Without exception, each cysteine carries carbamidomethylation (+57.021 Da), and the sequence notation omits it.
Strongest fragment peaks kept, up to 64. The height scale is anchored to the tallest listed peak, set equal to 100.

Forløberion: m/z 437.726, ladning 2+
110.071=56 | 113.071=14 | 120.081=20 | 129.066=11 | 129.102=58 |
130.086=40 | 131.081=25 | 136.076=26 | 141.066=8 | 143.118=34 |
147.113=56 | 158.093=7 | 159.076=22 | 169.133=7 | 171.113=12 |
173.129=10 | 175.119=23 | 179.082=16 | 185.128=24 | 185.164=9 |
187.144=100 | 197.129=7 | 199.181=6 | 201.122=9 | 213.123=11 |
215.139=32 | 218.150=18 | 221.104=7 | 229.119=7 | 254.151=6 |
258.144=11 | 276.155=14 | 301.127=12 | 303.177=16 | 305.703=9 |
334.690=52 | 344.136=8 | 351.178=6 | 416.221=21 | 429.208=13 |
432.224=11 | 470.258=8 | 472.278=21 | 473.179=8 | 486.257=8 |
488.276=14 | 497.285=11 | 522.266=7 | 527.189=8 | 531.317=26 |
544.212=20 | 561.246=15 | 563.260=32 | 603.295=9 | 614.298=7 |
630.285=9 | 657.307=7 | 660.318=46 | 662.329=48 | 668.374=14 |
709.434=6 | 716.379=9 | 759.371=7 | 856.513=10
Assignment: [Carbamyl]-YHEALAK (prob. 90%)
Modified residues: carbamylation on the N-terminus
Calculated mass: 873.4345 Da
Bond coverage: 6 of 6
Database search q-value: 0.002
Marked peaks:
110.071=56 "imm H" | 113.071=14 "none" | 120.081=20 "none" | 129.066=11 "none" | 129.102=58 "y1-H2O" |
130.086=40 "y1-NH3" | 131.081=25 "none" | 136.076=26 "imm Y" | 141.066=8 "none" | 143.118=34 "none" |
147.113=56 "y1" | 158.093=7 "none" | 159.076=22 "none" | 169.133=7 "none" | 171.113=12 "none" |
173.129=10 "none" | 175.119=23 "none" | 179.082=16 "a1" | 185.128=24 "none" | 185.164=9 "none" |
187.144=100 "none" | 197.129=7 "none" | 199.181=6 "none" | 201.122=9 "y2-NH3" | 213.123=11 "none" |
215.139=32 "none" | 218.150=18 "y2" | 221.104=7 "none" | 229.119=7 "none" | 254.151=6 "none" |
258.144=11 "none" | 276.155=14 "none" | 301.127=12 "none" | 303.177=16 "none" | 305.703=9 "none" |
334.690=52 "y6^2" | 344.136=8 "b2" | 351.178=6 "none" | 416.221=21 "none" | 429.208=13 "precursor-NH3^2" |
432.224=11 "none" | 470.258=8 "none" | 472.278=21 "none" | 473.179=8 "b3" | 486.257=8 "none" |
488.276=14 "none" | 497.285=11 "none" | 522.266=7 "none" | 527.189=8 "none" | 531.317=26 "y5" |
544.212=20 "b4" | 561.246=15 "none" | 563.260=32 "none" | 603.295=9 "none" | 614.298=7 "none" |
630.285=9 "none" | 657.307=7 "b5" | 660.318=46 "none" | 662.329=48 "none" | 668.374=14 "y6" |
709.434=6 "none" | 716.379=9 "none" | 759.371=7 "none" | 856.513=10 "none"

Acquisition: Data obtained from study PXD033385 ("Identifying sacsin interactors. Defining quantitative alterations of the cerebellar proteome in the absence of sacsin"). The study covers Homo sapiens and Mus musculus. Sample details: strain: C57BL/6; material: cerebellum; genotype: Sacs knockout; extract: whole tissue lysate (8 M urea); method: Orbitrap Exploris 480. Protease: trypsin. Fragmentation was carried out by HCD.